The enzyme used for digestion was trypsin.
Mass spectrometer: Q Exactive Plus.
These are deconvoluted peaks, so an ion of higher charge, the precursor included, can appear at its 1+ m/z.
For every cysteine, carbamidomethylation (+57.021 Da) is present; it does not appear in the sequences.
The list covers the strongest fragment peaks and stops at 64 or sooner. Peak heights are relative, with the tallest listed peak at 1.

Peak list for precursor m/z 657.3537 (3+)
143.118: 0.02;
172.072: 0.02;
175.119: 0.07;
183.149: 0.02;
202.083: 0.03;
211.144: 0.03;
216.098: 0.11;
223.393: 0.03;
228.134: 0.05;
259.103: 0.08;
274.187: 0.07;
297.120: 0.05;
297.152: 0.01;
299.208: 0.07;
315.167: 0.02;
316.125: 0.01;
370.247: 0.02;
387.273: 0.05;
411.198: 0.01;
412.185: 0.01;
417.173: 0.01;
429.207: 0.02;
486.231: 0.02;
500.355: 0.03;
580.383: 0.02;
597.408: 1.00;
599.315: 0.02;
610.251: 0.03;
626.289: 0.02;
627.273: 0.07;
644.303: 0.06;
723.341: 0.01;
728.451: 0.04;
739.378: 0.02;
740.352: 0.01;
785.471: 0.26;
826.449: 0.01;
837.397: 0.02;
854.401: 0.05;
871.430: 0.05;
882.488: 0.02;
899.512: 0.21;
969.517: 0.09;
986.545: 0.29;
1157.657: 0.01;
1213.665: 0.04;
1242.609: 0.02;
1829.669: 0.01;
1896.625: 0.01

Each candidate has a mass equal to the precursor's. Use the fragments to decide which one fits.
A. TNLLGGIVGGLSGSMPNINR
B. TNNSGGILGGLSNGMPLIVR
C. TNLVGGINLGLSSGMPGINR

The peptide is TNNSGGILGGLSNGMPLIVR (B). Matched fragment ions of the b and y series: 3 for A, 16 for B and 3 for C.

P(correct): 99%
Peak assignments:
175.119  y1
274.187  y2
387.273  y3
500.355  y4
597.408  y5
299.208  y5^2
728.451  y6
785.471  y7
899.512  y8
986.545  y9
1213.665  y12
216.098  b2
417.173  b4
644.303  b7
871.430  b10
1242.609  b14
370.247  y3-NH3
580.383  y5-NH3
882.488  y8-NH3
969.517  y9-NH3
626.289  b7-H2O
627.273  b7-NH3
739.378  b8-H2O
740.352  b8-NH3
854.401  b10-NH3
172.072  internal NG
183.149  internal PL-CO
202.083  internal NS
211.144  internal PL
228.134  internal GGI
259.103  internal NSG
315.167  internal LSN
316.125  internal NNS